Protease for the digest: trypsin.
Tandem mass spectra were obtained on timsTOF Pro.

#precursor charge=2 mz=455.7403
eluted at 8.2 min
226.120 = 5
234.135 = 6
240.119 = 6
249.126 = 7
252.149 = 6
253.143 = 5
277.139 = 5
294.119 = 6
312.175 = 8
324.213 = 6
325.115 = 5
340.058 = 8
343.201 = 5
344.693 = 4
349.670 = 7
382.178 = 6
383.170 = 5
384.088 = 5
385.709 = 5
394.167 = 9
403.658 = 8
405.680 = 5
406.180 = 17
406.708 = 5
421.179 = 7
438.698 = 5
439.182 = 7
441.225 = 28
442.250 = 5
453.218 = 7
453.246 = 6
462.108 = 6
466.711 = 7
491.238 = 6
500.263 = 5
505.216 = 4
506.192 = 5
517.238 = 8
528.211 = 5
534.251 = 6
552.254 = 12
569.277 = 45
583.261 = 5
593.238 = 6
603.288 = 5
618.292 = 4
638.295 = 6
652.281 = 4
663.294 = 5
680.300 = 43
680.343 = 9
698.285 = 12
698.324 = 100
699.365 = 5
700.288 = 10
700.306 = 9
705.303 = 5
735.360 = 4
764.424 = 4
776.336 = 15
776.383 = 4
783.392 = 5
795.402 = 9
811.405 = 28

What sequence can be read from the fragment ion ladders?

With m/z 455.7403 and charge 2+, the precursor has a neutral mass of 909.466 Da.

y ions, from the C-terminus, starting at water plus a proton (19.018):
y2 312.175: +293.157 = a gap, perhaps H + R
y3 441.225: +129.050 = E
y4 569.277: +128.052 = Q
y5 698.324: +129.047 = E
y6 811.405: +113.081 = L/I
Last y ion to whole peptide (MH+): 99.07 = V

That gives VLEQE{293.157}; these steps do not settle the rest. Any L could be I.

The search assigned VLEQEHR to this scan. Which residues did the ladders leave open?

HR accounts for the 293.157 gap (calc. 293.160).
Its calculated mass is 909.467 Da, and the precursor gives 909.466.

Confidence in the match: confident
Matched peaks:
y5 698.324
y4 569.277
y5-H2O 680.300
y3 441.225
y6 811.405
y4-NH3 552.254
y2 312.175
y5++ 349.670